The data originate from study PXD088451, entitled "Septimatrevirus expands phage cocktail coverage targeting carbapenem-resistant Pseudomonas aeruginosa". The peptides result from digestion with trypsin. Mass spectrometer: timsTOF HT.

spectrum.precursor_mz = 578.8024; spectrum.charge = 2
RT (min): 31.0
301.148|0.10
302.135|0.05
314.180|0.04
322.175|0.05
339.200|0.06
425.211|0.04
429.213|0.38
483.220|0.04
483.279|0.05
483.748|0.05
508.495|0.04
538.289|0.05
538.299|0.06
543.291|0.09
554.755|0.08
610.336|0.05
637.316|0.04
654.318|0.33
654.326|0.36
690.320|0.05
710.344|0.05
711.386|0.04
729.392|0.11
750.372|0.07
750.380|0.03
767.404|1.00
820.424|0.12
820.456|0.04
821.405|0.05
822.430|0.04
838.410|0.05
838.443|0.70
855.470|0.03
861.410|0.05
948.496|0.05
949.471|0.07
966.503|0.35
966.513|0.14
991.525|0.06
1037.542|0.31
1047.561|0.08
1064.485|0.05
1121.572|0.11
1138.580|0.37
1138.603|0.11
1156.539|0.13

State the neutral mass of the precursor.
1155.590 Da, from (m/z − 1.00728) × 2.

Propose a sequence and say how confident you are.
KNADPQLAQAT [confident, 99%]

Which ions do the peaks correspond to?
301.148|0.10 y3-H2O
302.135|0.05 y3-NH3
314.180|0.04 b3
322.175|0.05 ?
339.200|0.06 ?
425.211|0.04 ?
429.213|0.38 b4
483.220|0.04 ?
483.279|0.05 ?
483.748|0.05 b9^2+
508.495|0.04 ?
538.289|0.05 ?
538.299|0.06 internal PQLAQ
543.291|0.09 ?
554.755|0.08 ?
610.336|0.05 ?
637.316|0.04 ?
654.318|0.33 b6
654.326|0.36 ?
690.320|0.05 ?
710.344|0.05 ?
711.386|0.04 ?
729.392|0.11 ?
750.372|0.07 ?
750.380|0.03 b7-NH3
767.404|1.00 b7
820.424|0.12 b8-H2O
820.456|0.04 ?
821.405|0.05 b8-NH3
822.430|0.04 ?
838.410|0.05 ?
838.443|0.70 b8
855.470|0.03 ?
861.410|0.05 ?
948.496|0.05 b9-H2O
949.471|0.07 b9-NH3
966.503|0.35 b9
966.513|0.14 ?
991.525|0.06 ?
1037.542|0.31 b10
1047.561|0.08 ?
1064.485|0.05 ?
1121.572|0.11 ?
1138.580|0.37 ?
1138.603|0.11 ?
1156.539|0.13 ?

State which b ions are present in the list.
b3, b4, b6, b7, b8, b9 and b10.